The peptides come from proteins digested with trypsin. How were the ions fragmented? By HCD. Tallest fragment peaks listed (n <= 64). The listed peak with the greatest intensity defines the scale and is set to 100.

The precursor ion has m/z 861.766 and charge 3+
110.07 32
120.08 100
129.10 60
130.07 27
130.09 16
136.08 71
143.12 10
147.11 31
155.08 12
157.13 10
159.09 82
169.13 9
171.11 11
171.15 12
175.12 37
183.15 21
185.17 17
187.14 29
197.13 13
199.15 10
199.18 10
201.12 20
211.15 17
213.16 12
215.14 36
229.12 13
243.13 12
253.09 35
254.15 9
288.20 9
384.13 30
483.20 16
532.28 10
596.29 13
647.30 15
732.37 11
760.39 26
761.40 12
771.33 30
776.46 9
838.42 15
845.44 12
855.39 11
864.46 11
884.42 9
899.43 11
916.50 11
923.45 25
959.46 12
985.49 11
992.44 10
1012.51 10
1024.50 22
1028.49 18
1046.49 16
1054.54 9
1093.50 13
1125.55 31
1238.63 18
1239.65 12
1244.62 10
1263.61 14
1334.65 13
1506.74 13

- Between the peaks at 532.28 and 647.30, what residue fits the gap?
  Gap of 115.02 observed, consistent with residue mass 115.03 for aspartate (D).

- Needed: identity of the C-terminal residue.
  Arginine (R)

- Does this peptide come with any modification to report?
  No, there is none to report.

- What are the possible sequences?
  - FPISNSNAQSWLLTTYLDDELR (0.99)

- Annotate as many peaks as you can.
  imm. F (120.08), imm. Y (136.08), imm. W (159.09), y_1 (175.12), y_2 (288.20), y_4 (532.28), y_5 (647.30), y_6 (760.39), y_7 (923.45), b_9 (959.46), y_8 (1024.50), b_10-H2O (1028.49), b_10 (1046.49), y_9 (1125.55), y_10 (1238.63)

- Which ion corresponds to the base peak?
  The ion observed at m/z 120.08 is imm. F. It represents the immonium ion of phenylalanine.

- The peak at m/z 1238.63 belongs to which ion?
  Ion y_10 is the peak at m/z 1238.63: the last 10 residues (LTTYLDDELR), charge 1+.

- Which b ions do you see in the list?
  b9 and b10.